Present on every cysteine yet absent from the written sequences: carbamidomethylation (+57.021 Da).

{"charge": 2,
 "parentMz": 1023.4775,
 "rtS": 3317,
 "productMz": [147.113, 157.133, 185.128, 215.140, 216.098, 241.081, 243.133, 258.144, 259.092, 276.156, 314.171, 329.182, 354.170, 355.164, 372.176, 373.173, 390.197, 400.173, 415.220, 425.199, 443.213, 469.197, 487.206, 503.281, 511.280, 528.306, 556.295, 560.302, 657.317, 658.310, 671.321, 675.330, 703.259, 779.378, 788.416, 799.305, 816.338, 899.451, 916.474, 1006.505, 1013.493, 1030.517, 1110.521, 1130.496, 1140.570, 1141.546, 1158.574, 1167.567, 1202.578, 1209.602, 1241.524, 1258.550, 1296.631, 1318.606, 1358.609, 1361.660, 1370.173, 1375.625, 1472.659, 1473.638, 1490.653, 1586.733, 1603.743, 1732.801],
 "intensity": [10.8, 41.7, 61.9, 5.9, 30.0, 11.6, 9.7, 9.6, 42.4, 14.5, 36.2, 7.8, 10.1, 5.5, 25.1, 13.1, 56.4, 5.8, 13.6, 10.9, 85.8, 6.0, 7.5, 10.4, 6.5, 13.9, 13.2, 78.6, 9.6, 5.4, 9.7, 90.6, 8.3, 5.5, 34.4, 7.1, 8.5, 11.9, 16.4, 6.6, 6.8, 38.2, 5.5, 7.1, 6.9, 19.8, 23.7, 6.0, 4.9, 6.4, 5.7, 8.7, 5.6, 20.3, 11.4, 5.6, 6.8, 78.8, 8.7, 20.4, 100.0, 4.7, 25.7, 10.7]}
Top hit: ALEEIDGCQNQIDGLNEK [almost certain, 99%]
PTMs: only the fixed ones | Calculated monoisotopic mass: 2044.9371 Da | Precursor error: +1.6 ppm | Share of listed intensity explained: 85% | Bonds covered: 16 of 17 | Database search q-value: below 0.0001 | Protein match: Protein SET (100118216, A0A7M7G4G2) | Protein positions: 33-50 | Species: Nasonia vitripennis
Ion assignments:
- y1, 147.113
- y2, 276.156
- y3, 390.197
- y4, 503.281
- y5, 560.302
- y6, 675.330
- y7, 788.416
- y8, 916.474
- y9, 1030.517
- y10, 1158.574
- y11, 1318.606
- y12, 1375.625
- y13, 1490.653
- y14, 1603.743
- b2, 185.128
- b3, 314.171
- b4, 443.213
- b5, 556.295
- b6, 671.321
- y2-H2O, 258.144
- y3-NH3, 373.173
- y6-H2O, 657.317
- y6-NH3, 658.310
- y8-NH3, 899.451
- y9-NH3, 1013.493
- y10-H2O, 1140.570
- y10-NH3, 1141.546
- y12-NH3, 1358.609
- y13-NH3, 1473.638
- b4-H2O, 425.199
- a2, 157.133
- a4, 415.220
- a5, 528.306
- internal-LE-CO, 215.140
- internal-EE-H2O, 241.081
- internal-LE, 243.133
- internal-EE, 259.092
- internal-LEE, 372.176
- internal-EEID, 487.206

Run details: Organism of origin: Nasonia vitripennis. Cleaved with trypsin. Instrument of acquisition: Q Exactive HF.